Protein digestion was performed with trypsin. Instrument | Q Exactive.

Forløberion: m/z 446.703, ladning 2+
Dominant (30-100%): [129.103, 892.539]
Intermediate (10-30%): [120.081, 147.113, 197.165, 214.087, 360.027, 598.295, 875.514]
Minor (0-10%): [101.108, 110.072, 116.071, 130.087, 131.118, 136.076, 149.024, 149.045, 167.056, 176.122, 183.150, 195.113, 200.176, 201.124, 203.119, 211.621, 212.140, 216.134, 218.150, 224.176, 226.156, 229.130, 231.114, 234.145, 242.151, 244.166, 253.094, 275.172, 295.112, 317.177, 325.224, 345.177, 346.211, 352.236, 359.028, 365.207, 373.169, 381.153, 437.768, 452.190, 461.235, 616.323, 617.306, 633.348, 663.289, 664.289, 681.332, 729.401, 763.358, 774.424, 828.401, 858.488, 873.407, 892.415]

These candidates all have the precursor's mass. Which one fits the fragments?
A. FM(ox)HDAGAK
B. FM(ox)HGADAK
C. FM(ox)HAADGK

Choice A (FM(ox)HDAGAK). Matched ions (b and y): 8 for A, 6 for B and 5 for C.

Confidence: high
Ion assignments: immonium K = 101.108, immonium H = 110.072, immonium F = 120.081, y1-H2O = 129.103, y1-NH3 = 130.087, y1 = 147.113, y2-NH3 = 201.124, y2 = 218.150, b2-CH4SO = 231.114, y3 = 275.172, b2 = 295.112, y4 = 346.211, y7^2 = 373.169, int(HDAG) = 381.153, y5 = 461.235, y6 = 598.295, y7-CH4SO = 681.332